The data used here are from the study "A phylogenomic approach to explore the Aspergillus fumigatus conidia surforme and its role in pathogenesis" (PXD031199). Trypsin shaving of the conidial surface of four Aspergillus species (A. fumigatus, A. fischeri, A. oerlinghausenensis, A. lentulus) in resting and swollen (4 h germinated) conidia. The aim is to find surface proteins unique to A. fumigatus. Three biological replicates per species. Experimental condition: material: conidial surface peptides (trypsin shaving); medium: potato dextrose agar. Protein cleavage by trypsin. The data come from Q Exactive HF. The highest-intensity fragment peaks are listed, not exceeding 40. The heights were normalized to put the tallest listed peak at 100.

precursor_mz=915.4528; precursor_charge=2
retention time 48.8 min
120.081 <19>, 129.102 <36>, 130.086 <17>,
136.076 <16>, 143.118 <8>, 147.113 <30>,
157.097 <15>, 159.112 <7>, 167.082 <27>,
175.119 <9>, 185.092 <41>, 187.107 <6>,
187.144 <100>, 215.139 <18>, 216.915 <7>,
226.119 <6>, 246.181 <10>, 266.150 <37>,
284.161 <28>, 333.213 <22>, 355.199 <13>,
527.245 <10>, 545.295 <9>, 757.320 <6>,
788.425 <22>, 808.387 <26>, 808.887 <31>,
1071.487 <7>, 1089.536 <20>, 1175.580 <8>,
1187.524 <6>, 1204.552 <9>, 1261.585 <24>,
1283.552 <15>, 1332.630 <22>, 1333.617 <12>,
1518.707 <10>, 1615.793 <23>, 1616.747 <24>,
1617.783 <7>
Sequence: TIPSVAGDWDRSPDSVK (prob. 99%)
Mods: none; Formula: C79H124N22O28; Precursor error: -2.5 ppm; Matched intensity: 81%; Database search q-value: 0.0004; Precursor neutral mass: 1828.891 Da; Order not shown by the fragments: T1-I2, S4-V5, W9-D10, R11-S12, P13-D14
Annotation: 129.102 -> y1-18, 130.086 -> y1-17, 147.113 -> y1, 157.097 -> int PS-28, 159.112 -> int SV-28, 167.082 -> int PS-18, 185.092 -> int PS, 187.107 -> int SV, 187.144 -> a2, 215.139 -> b2, 246.181 -> y2, 266.150 -> int PSV-18, 284.161 -> int PSV, 333.213 -> y3, 355.199 -> int PSVA, 527.245 -> int PSVAGD, 545.295 -> y5, 788.425 -> y7, 808.387 -> y15^2, 808.887 -> y15^2 isotope, 1089.536 -> y9, 1187.524 -> y10-17, 1204.552 -> y10, 1261.585 -> y11, 1332.630 -> y12, 1518.707 -> y14, 1615.793 -> y15